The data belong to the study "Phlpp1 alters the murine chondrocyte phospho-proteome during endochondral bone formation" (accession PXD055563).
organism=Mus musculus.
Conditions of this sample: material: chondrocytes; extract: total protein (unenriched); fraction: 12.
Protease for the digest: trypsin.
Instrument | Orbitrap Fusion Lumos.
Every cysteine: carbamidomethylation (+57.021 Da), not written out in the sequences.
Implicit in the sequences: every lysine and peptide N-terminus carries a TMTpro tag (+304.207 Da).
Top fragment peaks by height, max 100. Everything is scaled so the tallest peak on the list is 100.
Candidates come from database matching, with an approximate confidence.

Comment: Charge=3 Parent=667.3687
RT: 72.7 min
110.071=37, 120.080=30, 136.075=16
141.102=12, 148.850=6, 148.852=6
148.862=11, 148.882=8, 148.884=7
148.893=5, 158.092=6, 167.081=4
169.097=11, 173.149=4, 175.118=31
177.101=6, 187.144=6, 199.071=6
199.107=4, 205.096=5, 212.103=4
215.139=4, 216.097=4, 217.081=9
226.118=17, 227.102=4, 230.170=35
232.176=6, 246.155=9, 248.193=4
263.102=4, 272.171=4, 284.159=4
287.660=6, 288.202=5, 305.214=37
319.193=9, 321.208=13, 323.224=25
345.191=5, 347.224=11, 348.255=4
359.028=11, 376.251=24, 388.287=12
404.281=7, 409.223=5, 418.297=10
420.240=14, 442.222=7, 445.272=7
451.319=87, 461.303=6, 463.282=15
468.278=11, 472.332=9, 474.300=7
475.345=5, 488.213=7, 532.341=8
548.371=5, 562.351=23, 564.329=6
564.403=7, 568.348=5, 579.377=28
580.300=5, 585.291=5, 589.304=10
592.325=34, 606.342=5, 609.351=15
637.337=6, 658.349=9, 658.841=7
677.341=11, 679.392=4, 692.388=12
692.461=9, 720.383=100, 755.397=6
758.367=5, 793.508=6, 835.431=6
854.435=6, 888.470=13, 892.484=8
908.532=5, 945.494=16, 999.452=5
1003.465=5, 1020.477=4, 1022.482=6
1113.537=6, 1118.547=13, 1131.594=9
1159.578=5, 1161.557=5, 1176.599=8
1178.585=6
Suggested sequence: ASEQPAGFDTLQK [firm]
Mass error: -1.4 ppm
Bond coverage: 11 of 12
Source protein: Phosphatidylinositol-3,5-bisphosphate 3-phosphatase MTMR3 (Mtmr3, Q8K296)
Position in protein: 936-948
Observed mass: 1999.084 Da
Stretches of unproven order: P5-A6
Labelled peaks: [(720.383, "b4+"), (451.319, "y1+"), (305.214, "whole tag"), (592.325, "b3+"), (120.080, "immonium F"), (579.377, "y2+"), (376.251, "b1+"), (562.351, "y2-NH3+"), (226.118, "int(PAG)"), (945.494, "b7+"), (463.282, "b2+"), (888.470, "b6+"), (692.388, "a4+"), (692.461, "y3+"), (445.272, "b2-H2O+"), (488.213, "int(PAGFD)"), (564.329, "a3+"), (793.508, "y4+"), (908.532, "y5+"), (348.255, "a1+")]